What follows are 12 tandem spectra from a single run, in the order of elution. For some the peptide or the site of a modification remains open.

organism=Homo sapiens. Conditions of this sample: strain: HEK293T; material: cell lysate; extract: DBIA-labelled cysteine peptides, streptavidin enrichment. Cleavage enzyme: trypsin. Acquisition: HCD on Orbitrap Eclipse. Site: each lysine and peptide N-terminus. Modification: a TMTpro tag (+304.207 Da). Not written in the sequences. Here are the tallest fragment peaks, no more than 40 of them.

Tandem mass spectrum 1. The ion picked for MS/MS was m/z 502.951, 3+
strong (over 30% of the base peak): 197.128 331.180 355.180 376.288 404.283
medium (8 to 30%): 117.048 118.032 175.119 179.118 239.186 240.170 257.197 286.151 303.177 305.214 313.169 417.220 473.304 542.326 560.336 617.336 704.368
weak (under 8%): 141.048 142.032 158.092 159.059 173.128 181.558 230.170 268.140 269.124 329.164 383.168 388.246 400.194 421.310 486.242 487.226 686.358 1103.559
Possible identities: not identified

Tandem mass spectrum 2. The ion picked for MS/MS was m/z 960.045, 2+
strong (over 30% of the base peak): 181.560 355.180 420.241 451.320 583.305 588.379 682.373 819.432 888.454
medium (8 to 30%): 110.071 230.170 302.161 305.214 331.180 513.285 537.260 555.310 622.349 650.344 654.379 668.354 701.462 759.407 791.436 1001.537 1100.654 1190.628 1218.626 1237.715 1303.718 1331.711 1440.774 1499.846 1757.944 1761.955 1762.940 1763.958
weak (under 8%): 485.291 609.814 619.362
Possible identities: no reliable match

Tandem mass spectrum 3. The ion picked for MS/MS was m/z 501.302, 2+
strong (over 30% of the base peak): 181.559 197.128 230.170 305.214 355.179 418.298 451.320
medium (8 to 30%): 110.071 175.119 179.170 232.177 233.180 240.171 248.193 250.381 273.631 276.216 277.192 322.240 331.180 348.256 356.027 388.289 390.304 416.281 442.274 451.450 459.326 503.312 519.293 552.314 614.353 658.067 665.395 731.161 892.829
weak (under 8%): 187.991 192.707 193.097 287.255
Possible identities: not identified

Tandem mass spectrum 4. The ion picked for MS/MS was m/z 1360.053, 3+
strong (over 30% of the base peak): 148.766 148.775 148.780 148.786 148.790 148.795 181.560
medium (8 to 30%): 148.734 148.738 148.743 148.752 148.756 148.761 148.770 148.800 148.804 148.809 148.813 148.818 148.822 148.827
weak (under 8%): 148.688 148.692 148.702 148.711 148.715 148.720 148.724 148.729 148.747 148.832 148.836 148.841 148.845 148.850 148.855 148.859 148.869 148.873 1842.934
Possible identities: unassigned

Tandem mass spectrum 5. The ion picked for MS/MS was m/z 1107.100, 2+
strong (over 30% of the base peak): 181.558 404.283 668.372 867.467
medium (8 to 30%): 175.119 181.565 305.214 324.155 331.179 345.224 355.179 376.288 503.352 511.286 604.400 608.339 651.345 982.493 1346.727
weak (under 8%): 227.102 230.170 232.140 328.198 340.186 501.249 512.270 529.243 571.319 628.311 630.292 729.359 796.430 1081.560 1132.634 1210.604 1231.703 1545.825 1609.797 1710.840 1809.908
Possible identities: unassigned

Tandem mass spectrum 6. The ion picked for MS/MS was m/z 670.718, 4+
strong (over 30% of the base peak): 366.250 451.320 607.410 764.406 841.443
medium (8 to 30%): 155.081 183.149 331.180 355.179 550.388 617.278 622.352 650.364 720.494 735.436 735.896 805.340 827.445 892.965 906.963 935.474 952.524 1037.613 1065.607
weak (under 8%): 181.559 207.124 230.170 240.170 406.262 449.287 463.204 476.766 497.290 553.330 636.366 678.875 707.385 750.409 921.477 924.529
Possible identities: no confident match

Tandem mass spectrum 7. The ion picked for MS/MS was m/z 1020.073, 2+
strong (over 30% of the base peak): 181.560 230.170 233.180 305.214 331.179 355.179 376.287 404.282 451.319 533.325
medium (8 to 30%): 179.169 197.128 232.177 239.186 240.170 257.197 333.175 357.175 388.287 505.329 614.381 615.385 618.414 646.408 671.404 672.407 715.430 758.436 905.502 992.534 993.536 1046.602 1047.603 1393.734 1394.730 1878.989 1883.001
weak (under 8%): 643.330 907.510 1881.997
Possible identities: unassigned

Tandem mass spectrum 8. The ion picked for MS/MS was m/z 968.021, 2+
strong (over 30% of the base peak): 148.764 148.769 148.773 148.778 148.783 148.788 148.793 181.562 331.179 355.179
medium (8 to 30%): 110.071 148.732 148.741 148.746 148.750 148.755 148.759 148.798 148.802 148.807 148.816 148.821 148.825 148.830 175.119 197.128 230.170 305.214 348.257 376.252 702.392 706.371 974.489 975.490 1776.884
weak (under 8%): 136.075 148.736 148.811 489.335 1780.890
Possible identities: unknown

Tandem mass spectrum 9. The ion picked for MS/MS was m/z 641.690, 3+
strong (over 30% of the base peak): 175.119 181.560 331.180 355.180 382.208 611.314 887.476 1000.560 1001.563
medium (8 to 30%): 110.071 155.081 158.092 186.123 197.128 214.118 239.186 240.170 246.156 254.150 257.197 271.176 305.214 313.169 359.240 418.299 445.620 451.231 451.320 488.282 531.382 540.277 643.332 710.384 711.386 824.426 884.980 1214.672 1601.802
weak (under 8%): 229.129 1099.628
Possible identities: no peptide assigned

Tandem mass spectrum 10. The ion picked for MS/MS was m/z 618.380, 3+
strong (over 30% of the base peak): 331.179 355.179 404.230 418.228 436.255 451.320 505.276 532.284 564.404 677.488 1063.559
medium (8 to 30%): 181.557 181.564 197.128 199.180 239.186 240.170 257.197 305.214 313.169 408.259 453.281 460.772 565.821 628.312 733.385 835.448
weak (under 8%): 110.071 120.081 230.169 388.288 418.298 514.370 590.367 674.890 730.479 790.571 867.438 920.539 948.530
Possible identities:
1. NREMLDILIK | 75%
Fragment annotation: 451.320 -> y1; 564.404 -> y2; 677.488 -> y3; 790.571 -> y4; 835.448 -> b4; 418.228 -> b4(2+); 948.530 -> b5; 1063.559 -> b6; 532.284 -> b6(2+); 920.539 -> a5; 305.214 -> tag ion

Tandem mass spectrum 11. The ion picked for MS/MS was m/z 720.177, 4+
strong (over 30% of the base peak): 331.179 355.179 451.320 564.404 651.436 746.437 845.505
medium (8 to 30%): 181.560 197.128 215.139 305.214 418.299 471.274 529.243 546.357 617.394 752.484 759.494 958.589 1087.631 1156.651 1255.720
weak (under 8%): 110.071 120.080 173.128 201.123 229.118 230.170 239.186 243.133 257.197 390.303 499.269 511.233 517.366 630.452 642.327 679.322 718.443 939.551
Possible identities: none found

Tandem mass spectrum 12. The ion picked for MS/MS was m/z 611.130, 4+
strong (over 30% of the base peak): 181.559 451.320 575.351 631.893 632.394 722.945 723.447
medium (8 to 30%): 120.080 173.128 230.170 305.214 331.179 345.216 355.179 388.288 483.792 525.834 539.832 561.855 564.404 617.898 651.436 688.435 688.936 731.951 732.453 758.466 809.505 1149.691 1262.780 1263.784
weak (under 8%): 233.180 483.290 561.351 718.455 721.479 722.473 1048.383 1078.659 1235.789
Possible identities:
1. RIDLYLALLSAVSASIK | 99%
Formula: C100[13C]14H195N23[15N]4O30
Fragment annotation: 451.320 -> y1; 564.404 -> y2; 651.436 -> y3; 722.473 -> y4; 809.505 -> y5; 345.216 -> b3(2+); 483.290 -> b5(2+); 1078.659 -> b6; 539.832 -> b6(2+); 1149.691 -> b7; 575.351 -> b7(2+); 1262.780 -> b8; 631.893 -> b8(2+); 688.435 -> b9(2+); 731.951 -> b10(2+); 722.945 -> b10-H2O(2+); 758.466 -> b11-H2O(2+); 305.214 -> tag ion; 632.394 -> b8(2+)+i; 688.936 -> b9(2+)+i; 723.447 -> b10-H2O(2+)+i; 732.453 -> b10(2+)+i; 1263.784 -> b8+i